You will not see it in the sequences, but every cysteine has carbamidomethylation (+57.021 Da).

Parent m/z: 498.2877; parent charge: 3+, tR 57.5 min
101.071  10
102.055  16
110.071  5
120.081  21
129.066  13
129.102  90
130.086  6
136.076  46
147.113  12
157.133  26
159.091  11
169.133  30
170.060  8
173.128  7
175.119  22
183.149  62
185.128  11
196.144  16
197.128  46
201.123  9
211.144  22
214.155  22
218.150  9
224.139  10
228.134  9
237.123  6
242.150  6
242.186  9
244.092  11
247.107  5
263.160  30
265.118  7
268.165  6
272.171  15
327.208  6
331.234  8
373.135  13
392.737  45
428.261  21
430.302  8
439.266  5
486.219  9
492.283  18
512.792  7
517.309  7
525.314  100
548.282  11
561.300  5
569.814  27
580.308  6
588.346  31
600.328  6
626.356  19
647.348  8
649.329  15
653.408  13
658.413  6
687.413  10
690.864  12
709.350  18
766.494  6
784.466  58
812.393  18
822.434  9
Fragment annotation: 101.071 (a1) | 102.055 (imm E) | 175.119 (y1) | 214.155 (a2) | 224.139 (b2-H2O) | 242.150 (b2) | 263.160 (y5 2+) | 327.208 (y6 2+) | 373.135 (int(NEE)) | 428.261 (y4) | 439.266 (y8-H2O 2+) | 486.219 (int(INEE)) | 492.283 (p-H2O 3+) | 512.792 (y9 2+) | 525.314 (y5) | 561.300 (y10-NH3 2+) | 569.814 (y10 2+) | 580.308 (b5-H2O) | 626.356 (y11 2+) | 653.408 (y6) | 709.350 (b6-H2O) | 766.494 (y7) | 822.434 (b7-H2O)
Proposed peptide: QIINEELKPPGVR (99%)
Modifications: none
Share of listed intensity explained: 34%
Bond coverage: 8 of 12
Protein: Serine/threonine/tyrosine-interacting-like protein 2 (STYXL2, Q5VZP5)
Protein positions: 64-76
Precursor neutral mass: 1491.841 Da

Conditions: Species of origin: Homo sapiens. Sample conditions: method: strong cation exchange fractionation; extract: strong cation exchange peptide fraction; fraction: SCX fraction 5. Digestion enzyme: trypsin. Precursors were fragmented using HCD.